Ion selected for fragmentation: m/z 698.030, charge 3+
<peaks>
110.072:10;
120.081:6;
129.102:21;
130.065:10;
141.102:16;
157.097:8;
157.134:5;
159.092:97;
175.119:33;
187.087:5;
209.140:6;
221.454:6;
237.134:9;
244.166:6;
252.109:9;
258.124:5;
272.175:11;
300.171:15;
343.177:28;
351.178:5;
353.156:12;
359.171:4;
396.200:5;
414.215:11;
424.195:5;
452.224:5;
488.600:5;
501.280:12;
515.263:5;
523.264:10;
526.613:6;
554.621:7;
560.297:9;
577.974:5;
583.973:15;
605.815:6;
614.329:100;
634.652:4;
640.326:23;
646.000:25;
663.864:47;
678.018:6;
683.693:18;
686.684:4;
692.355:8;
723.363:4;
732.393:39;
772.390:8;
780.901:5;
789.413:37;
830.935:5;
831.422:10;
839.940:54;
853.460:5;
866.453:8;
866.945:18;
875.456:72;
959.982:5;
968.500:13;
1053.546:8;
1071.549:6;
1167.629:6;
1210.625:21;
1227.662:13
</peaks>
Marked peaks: 175.119 is y1 | 501.280 is y8++ | 1227.662 is y10 | 614.329 is y10++ | 663.864 is y11++ | 732.393 is y12++ | 789.413 is y13++ | 839.940 is y14++ | 560.297 is y14+++ | 875.456 is y15++ | 583.973 is y15+++ | 968.500 is y16++ | 646.000 is y16+++ | 157.097 is b1 | 343.177 is b2 | 414.215 is b3 | 515.263 is b4 | 1210.625 is y10-NH3 | 605.815 is y10-NH3++ | 780.901 is y13-NH3++ | 830.935 is y14-H2O++ | 831.422 is y14-NH3++ | 866.453 is y15-H2O++ | 866.945 is y15-NH3++ | 959.982 is y16-NH3++ | 396.200 is b3-H2O | 129.102 is a1 | 692.355 is precursor-NH3+++ | 209.140 is int(HV-CO) | 237.134 is int(HV) | 252.109 is int(NH) | 258.124 is int(WA) | 351.178 is int(NHV) | 353.156 is int(TNH) | 359.171 is int(WAT) | 424.195 is int(ATNH) | 452.224 is int(TNHV) | 110.072 is Imm-H | 159.092 is Imm-W
Hits:
1) [+43.0058]-LWATNHVPEMVRPTLER (99%)
Mods: carbamylation on the N-terminus; Monoisotopic mass: 2091.0684 Da; Explained intensity: 80%; Organism: Homo sapiens

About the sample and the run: This one is from Homo sapiens. Conditions of this sample: material: liver tissue; method: LC-MS/MS, Q Exactive HF. The sample was digested using trypsin. Precursor fragmentation: HCD.